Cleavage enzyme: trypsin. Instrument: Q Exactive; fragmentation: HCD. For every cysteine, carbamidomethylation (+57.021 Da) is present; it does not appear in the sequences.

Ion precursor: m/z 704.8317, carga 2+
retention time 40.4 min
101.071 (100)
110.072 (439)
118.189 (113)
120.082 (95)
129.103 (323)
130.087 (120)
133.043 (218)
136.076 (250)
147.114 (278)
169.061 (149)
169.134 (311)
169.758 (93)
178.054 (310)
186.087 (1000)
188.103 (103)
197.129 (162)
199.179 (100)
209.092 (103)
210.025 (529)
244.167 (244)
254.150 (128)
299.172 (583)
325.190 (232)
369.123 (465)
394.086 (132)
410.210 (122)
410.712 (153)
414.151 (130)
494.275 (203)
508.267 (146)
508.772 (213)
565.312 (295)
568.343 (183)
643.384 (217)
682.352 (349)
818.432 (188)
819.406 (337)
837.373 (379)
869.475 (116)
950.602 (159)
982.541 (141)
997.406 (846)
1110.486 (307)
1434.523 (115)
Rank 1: ANLLCSSCDQLK
Confidence: good, 90%
Mods: only the fixed ones; Monoisotopic mass: 1407.6486 Da; Mass error: +0.1 ppm; Cleavages seen: 5 of 11; Neutral mass: 1407.649 Da
Peak identities: 147.11 [y1 +K], 837.37 [y7], 997.41 [y8 +C], 1110.49 [y9 +L], 186.09 [b2 +AN], 299.17 [b3 +L], 129.10 [y1-18], 130.09 [y1-17], 169.06 [b2-17], 101.07 [Imm-Q], 133.04 [Imm-C(cam)]